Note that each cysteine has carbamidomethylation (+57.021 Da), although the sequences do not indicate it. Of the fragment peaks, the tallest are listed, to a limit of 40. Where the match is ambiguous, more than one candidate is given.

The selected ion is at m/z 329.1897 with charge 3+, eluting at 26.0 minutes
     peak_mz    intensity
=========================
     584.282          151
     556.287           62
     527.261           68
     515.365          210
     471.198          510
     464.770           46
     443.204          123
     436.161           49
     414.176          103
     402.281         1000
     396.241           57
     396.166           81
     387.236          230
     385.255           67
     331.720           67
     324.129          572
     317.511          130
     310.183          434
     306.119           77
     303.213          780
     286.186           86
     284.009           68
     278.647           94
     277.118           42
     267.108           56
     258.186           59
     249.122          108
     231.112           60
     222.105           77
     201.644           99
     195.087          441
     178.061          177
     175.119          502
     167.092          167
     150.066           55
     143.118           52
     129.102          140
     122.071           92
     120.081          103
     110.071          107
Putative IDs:
#1 GHEFIVKR | 0.99
Modified residues: none
Calculated monoisotopic mass: 984.5505 Da
Error: -3.3 ppm
Backbone bonds with an ion: 7 of 7
Protein: Elongin-C (ELOC, Q15369)
Residues: 26-33
Species: Homo sapiens
Order taken from the database: none
Peaks accounted for:
110.07  H immonium
120.08  F immonium
167.09  a2
175.12  y1
195.09  b2
201.64  y3++
249.12  int. EF-CO
258.19  y4++
267.11  int. HE
277.12  int. EF
286.19  y2-NH3
303.21  y2
306.12  b3-H2O
310.18  y7+++
324.13  b3
331.72  y5++
385.26  y3-NH3
387.24  y6-H2O++
396.17  int. HEF-H2O
396.24  y6++
402.28  y3
414.18  int. HEF
443.20  a4
464.77  y7++
471.20  b4
515.37  y4
527.26  int. HEFI
556.29  a5
584.28  b5

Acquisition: Sampled organism(s): Homo sapiens. Ions fragmented via HCD.